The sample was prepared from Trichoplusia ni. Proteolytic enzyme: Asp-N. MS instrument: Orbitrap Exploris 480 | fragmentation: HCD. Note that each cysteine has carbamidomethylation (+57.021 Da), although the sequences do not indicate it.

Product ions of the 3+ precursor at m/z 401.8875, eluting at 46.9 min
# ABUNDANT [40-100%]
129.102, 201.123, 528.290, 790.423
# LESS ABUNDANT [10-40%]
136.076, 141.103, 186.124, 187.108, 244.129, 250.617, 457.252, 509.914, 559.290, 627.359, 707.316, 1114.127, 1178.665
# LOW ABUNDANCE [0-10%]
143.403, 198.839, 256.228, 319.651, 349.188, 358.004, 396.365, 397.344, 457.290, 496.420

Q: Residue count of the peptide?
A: 12 residues long.

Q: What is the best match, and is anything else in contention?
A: DLGKYVAGRGPA
Est. probability: 99%

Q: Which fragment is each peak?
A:
mz,ion
201.123,a_2
528.290,y_6
790.423,y_8
457.252,y_5
627.359,y_7
186.124,int GK
136.076,imm(Y)
559.290,b_5-H2O
187.108,y_2
244.129,y_3
349.188,int GKY

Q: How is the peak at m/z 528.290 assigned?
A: m/z: 528.290 | Ion: y_6 | Description: the last 6 residues (AGRGPA), charge 1+

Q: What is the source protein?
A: Nuclear pore complex protein Nup98-Nup96 (LOC113508908, A0A7E5X573), residues 1234 to 1245.